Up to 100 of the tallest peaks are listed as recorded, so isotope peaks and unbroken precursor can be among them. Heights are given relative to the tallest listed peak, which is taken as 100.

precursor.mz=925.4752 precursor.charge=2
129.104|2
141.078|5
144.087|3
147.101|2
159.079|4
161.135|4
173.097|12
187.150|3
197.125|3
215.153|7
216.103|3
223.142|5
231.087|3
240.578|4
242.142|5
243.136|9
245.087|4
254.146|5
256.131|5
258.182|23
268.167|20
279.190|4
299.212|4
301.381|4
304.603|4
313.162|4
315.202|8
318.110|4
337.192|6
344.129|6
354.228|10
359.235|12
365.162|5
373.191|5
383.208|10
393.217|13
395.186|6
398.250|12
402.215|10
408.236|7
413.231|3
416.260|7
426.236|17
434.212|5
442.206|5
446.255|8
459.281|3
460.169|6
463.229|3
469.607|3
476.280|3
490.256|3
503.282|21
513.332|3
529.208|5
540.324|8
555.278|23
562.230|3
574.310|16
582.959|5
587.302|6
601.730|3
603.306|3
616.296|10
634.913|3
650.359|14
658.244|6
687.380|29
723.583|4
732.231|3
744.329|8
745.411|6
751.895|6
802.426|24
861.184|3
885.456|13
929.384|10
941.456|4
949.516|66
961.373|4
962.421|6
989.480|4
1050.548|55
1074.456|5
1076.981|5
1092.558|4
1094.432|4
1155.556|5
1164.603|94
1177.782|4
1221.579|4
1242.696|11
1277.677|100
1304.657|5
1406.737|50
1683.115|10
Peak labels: -
Leading candidate: no reliable match
Observed mass: 1848.936 Da

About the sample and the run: The sample: organism: Acanthamoeba castellanii; material: trophozoite cells; method: SDS-PAGE gel bands, nanoESI LC-MS/MS. Digestion protease: trypsin.